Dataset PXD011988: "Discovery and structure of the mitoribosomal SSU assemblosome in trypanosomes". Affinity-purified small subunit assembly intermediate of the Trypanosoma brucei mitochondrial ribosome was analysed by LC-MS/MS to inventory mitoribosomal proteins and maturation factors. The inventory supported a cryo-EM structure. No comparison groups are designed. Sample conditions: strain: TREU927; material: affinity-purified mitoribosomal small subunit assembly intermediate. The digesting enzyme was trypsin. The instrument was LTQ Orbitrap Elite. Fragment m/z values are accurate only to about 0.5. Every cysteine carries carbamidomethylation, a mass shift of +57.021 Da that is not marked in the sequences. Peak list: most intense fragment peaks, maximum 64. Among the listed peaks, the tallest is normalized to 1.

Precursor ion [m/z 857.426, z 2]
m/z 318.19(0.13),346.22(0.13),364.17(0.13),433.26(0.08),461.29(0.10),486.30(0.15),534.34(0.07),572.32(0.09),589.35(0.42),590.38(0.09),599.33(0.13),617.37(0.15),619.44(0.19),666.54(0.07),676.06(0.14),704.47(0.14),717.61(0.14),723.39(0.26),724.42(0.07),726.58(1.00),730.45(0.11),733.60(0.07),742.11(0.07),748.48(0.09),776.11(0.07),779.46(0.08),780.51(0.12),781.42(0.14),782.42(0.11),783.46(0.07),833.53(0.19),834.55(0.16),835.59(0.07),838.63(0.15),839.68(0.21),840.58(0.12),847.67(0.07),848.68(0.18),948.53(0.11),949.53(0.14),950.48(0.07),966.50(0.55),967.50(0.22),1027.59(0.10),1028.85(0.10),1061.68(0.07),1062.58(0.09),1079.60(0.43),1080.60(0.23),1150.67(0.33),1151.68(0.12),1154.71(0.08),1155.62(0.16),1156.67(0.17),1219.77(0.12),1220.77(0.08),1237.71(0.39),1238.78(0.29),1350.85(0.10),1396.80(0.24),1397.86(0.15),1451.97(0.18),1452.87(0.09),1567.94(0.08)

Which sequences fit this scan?
YVTLSAIDFDRDGNK
Conf.: 99%

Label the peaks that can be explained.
{"318.19": "y3", "346.22": "b3-H2O", "364.17": "b3", "433.26": "y4", "572.32": "y5-NH3", "589.35": "y5", "590.38": "y5 isotope", "617.37": "b6-H2O", "619.44": "y11 2+", "676.06": "y12 2+", "704.47": "y6", "717.61": "y13-H2O 2+", "726.58": "y13 2+", "730.45": "b7-H2O", "748.48": "b7", "776.11": "y14 2+", "833.53": "y7-H2O", "848.68": "precursor-H2O 2+", "948.53": "y8-H2O", "949.53": "y8-NH3", "950.48": "y8-NH3 isotope", "966.50": "y8", "967.50": "y8 isotope", "1061.68": "y9-H2O", "1062.58": "y9-NH3", "1079.60": "y9", "1080.60": "y9 isotope", "1150.67": "y10", "1151.68": "y10 isotope", "1237.71": "y11", "1238.78": "y11 isotope", "1350.85": "y12", "1396.80": "b12", "1397.86": "b12 isotope", "1451.97": "y13", "1452.87": "y13 isotope", "1567.94": "b14"}

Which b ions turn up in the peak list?
b3, b7, b12 and b14.

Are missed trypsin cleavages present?
It contains 1, located after R11.

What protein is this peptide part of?
Uncharacterized protein (Tb08.5H5.370, Q57UK0), residues 129 to 143.